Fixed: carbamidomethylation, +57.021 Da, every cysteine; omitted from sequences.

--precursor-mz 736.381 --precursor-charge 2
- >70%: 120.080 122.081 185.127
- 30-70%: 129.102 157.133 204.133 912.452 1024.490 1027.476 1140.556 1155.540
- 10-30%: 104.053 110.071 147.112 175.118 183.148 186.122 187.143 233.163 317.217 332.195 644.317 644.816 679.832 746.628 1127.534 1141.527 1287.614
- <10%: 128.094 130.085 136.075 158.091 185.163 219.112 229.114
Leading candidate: IAFLDGNTAVMLGK with a sodium ion in place of a proton (+21.982 Da); the site is not settled
Estimated confidence: highly likely, 90%
Neutral mass: 1470.747 Da
Marked peaks: 147.11 is y1 +K, 204.13 is y2 +G, 317.22 is y3 +L, 1027.48 is y10, 1140.56 is y11 +L, 1287.61 is y12 +F, 644.32 is y12²⁺, 679.83 is y13²⁺ +A, 185.13 is b2 +IA, 332.20 is b3 +F, 1024.49 is b10, 1155.54 is b11 +M, 129.10 is y1-H2O, 130.09 is y1-NH3, 186.12 is y2-H2O, 157.13 is a2, 219.11 is internal AF, 104.05 is imm(M), 120.08 is imm(F)

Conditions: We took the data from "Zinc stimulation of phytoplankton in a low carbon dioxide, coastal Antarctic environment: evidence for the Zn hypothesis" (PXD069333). Experimental condition: organism: marine phytoplankton community (marine metagenome); material: seawater particulate biomass on GFF filter; setting: coastal Antarctic surface ocean, shipboard incubation; treatment: iron. Proteins were digested with trypsin. Instrument = Orbitrap Fusion.